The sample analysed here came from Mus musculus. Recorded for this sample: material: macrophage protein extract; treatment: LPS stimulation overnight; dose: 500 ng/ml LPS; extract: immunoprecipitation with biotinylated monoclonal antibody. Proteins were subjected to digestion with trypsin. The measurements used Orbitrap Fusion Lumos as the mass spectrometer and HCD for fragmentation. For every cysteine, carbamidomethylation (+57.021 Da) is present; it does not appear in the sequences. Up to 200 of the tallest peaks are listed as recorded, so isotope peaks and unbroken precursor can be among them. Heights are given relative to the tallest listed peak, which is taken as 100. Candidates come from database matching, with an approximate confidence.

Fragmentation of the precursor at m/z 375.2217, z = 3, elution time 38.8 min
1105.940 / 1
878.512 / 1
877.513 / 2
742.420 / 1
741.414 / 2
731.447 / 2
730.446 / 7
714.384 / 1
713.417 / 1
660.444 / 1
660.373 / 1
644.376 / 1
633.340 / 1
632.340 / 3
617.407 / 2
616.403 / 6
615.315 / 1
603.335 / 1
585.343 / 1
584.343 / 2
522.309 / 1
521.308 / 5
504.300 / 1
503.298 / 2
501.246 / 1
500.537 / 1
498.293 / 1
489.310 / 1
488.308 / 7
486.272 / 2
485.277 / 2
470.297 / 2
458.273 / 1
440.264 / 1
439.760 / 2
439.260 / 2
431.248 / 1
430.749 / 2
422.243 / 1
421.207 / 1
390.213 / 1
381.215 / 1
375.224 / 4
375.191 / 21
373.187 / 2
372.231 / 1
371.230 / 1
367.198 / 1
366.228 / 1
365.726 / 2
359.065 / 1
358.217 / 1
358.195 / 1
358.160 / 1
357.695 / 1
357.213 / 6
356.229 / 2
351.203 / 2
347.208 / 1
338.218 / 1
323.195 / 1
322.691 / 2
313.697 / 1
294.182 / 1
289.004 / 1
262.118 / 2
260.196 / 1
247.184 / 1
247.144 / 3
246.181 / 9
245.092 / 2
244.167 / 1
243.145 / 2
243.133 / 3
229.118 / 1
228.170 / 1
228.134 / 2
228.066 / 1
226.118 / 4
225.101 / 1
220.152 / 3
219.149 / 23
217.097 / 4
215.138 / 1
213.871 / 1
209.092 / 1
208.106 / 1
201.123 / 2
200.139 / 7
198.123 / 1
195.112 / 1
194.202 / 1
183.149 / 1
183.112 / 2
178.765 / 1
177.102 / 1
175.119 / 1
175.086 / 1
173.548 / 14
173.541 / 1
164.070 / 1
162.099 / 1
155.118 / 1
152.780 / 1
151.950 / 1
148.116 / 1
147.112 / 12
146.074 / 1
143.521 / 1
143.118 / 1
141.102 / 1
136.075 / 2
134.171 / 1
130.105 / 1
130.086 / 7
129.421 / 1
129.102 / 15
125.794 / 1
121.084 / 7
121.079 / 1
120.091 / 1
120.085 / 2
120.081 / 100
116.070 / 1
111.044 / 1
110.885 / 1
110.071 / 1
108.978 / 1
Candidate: FVFNKIEVK, very high, 99%
Modifications: none; Molecular formula: C55H86N12O13; Matched intensity: 64%; Backbone bonds with an ion: 6 of 8; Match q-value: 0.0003; Protein's organism: Mus musculus; Residues the ladder does not order: F1-V2, I6-E7
Peak annotations:
120.081  Imm-F
219.149  a2
129.102  y1-H2O
147.112  y1
246.181  y2
130.086  y1-NH3
488.308  y4
730.446  y6
357.213  y3-H2O
616.403  y5
375.224  prec^3+
220.152  a2 13C
247.144  b2
243.133  int(IE)
262.118  int(FN)
877.513  y7
439.260  y7^2+
503.298  int(FNKI)
731.447  y6 13C
365.726  y6^2+
243.145  int(NK)
356.229  int(NKI)
617.407  y5 13C
470.297  y4-H2O
430.749  y7-NH3^2+
201.123  int(EV-CO)
439.760  y7^2+ 13C
489.310  y4 13C
713.417  y6-NH3
229.118  int(EV)
390.213  int(FNK)
228.170  y2-H2O
878.512  y7 13C
366.228  y6^2+ 13C
371.230  int(KIE)
431.248  y7-NH3^2+ 13C
504.300  int(FNKI) 13C
130.105  y1-H2O 13C
247.184  y2 13C
148.116  y1 13C
440.264  y7^2+ 13C2
215.138  int(IE-CO)